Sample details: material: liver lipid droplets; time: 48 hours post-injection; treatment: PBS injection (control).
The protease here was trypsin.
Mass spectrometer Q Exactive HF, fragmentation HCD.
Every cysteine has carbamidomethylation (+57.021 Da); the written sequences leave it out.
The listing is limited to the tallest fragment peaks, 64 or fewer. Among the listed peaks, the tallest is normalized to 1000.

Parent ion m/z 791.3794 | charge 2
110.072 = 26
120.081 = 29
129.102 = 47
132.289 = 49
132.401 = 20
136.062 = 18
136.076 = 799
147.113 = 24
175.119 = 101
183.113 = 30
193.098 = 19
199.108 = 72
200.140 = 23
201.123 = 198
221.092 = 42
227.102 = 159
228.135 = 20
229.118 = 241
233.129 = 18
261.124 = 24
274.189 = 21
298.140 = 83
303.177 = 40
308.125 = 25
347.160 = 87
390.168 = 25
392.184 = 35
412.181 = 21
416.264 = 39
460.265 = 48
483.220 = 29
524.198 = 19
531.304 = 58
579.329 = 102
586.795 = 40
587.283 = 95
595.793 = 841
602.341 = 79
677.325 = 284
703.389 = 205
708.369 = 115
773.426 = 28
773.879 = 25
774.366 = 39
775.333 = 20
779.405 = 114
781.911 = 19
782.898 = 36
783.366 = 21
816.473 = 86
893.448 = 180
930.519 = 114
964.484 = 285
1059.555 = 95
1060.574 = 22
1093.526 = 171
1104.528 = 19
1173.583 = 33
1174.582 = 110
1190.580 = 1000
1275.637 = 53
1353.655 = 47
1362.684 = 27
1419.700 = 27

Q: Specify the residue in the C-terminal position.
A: Arginine, i.e. R.

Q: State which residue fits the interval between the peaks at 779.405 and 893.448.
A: Spacing 114.043 -> asparagine (N), residue mass 114.043.

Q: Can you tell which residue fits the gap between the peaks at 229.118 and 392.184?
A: Measured gap 163.066 versus residue mass 163.063: a match to tyrosine (Y).

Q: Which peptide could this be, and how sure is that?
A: N[+0.9840]LYPEANAEYLQR (98%)

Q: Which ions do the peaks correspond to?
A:
175.119  y1 +R
303.177  y2 +Q
416.264  y3 +L
579.329  y4 +Y
708.369  y5 +E
779.405  y6 +A
893.448  y7 +N
964.484  y8 +A
1093.526  y9 +E
1190.580  y10 +P
595.793  y10(2+)
1353.655  y11 +Y
677.325  y11(2+)
229.118  b2 +N[+0.9840]L
392.184  b3 +Y
586.795  y10-18(2+)
587.283  y10-17(2+)
201.123  a2
199.108  internal-PE-28
227.102  internal-PE
233.129  internal-YP-28
261.124  internal-YP
298.140  internal-PEA
390.168  internal-YPE
412.181  internal-PEAN
483.220  internal-PEANA
136.076  immonium Y

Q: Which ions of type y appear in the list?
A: y1, y2, y3, y4, y5, y6, y7, y8, y9, y10 and y11.

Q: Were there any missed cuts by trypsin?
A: Zero missed sites.